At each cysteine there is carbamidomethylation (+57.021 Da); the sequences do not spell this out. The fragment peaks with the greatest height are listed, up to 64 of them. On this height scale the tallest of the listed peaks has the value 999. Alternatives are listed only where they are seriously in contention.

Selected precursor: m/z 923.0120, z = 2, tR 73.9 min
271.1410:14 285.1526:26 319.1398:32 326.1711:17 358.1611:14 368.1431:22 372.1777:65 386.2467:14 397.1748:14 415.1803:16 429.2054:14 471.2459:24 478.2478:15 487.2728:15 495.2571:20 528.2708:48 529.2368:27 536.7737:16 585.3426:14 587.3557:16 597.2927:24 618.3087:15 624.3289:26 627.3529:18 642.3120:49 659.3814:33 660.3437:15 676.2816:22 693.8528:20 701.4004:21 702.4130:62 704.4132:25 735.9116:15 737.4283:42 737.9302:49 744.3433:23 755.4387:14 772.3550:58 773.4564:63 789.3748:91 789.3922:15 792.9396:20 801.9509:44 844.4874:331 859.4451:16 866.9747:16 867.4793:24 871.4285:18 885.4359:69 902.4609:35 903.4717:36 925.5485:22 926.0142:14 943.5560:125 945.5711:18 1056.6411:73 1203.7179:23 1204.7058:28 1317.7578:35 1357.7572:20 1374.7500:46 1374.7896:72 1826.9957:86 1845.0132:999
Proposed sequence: IEEVGNFLVAANEALKK
Reliability: almost certain
PTMs: none; Formula: C83H137N21O26; Mass error: +2.8 ppm; Matched intensity: 78%; Stretches of unproven order: I1-E2, N12-K17
Fragment annotation:
y6 702.4130
y7 773.4564
y8 844.4874
y9 943.5560
y10 1056.6411
y11 1203.7179
y12 1317.7578
y12++ 659.3814
y13 1374.7896
y14++ 737.4283
y15++ 801.9509
b3 372.1777
b4 471.2459
b5 528.2708
b6 642.3120
b7 789.3748
b8 902.4609
y7-H2O 755.4387
y9-H2O 925.5485
y13-NH3 1357.7572
y15-H2O++ 792.9396
b7-NH3 772.3550
b8-NH3 885.4359
parent 1845.0132
int. VGN 271.1410
int. GNF 319.1398
int. EEV 358.1611
int. EEVG 415.1803
y14++ iso1 737.9302
b8 iso1 903.4717

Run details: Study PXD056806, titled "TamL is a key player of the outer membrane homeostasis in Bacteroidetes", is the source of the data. Source organism: Flavobacterium johnsoniae. Sample details: medium: CYE medium. Enzyme: trypsin. The measurements were made on timsTOF Pro.